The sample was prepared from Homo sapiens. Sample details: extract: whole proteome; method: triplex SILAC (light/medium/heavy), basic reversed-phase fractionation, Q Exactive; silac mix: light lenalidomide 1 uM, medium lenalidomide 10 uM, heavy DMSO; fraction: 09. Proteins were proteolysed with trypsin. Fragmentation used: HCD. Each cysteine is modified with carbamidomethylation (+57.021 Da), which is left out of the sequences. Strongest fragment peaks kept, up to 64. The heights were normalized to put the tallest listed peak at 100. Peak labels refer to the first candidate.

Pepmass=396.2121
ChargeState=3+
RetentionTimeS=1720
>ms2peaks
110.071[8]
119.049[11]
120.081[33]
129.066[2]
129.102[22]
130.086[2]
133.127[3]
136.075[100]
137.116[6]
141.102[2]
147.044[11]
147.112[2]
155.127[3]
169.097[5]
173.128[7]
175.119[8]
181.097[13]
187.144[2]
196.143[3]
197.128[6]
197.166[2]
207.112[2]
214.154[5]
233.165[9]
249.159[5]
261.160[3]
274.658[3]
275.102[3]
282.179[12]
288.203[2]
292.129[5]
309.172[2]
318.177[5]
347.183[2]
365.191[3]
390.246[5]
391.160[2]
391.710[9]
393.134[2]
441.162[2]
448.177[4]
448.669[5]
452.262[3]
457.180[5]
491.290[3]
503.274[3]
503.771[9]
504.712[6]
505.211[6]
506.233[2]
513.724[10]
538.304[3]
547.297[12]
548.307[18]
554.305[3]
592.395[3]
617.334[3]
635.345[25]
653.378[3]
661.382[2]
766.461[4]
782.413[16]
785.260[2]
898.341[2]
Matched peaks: y1 +R (175.12); y3 +SK (390.25); y4 +T (491.29); y5 +G (548.31); y5++ (274.66); y6 +S (635.35); y6++ (318.18); y7 +F (782.41); y7++ (391.71); b2 +YQ (292.13); y6-H2O (617.33); y6-H2O++ (309.17); y9-H2O++ (503.27); y9-NH3++ (503.77); b2-NH3 (275.10); int. IF-CO (233.17); int. IF (261.16); immonium F (120.08); immonium Y (136.08)
Best candidate: YQIFSGTSKR (very high)
PTMs: none
Error: +0.2 ppm
Source protein: N-myc-interactor (NMI, Q13287)
Observed mass: 1185.614 Da
Order taken from the database: Y1-Q2, S8-K9